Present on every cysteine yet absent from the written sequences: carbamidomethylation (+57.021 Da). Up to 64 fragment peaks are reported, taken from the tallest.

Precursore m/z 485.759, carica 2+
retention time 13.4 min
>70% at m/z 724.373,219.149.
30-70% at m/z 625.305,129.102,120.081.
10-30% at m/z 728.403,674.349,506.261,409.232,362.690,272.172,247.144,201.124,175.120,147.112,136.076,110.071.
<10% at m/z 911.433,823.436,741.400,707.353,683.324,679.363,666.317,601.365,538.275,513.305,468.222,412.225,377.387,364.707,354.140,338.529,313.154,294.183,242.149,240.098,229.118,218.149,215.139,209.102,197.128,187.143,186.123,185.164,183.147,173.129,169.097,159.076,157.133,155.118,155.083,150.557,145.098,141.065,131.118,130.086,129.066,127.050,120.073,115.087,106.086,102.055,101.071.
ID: FVVSEHPR
Match confidence: 99%
Modified residues: none; Elemental formula: C44H67N13O12; Explained intensity: 57%; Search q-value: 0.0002; Protein match: Regulatory protein LuxO (luxO, O87455); Species: Vibrio cholerae; Order not shown by the fragments: none
Identified fragments:
Imm-E: 102.055
Imm-H: 110.071
Imm-F: 120.081
y1: 175.120
a2: 219.149
b2: 247.144
y2: 272.172
y5^2: 313.154
internal-SEH: 354.140
y6^2: 362.690
y3: 409.232
y7^2: 412.225
y4: 538.275
y5: 625.305
y6-17: 707.353
y6: 724.373
y7: 823.436

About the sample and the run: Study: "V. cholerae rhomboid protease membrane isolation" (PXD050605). Organism of origin: Vibrio cholerae O1 biovar El Tor str. N16961. Sample details: strain: N16961; material: membrane fraction; fraction: gel band 10. For digestion, trypsin was used. Measurements were performed with Orbitrap Fusion Lumos as the instrument.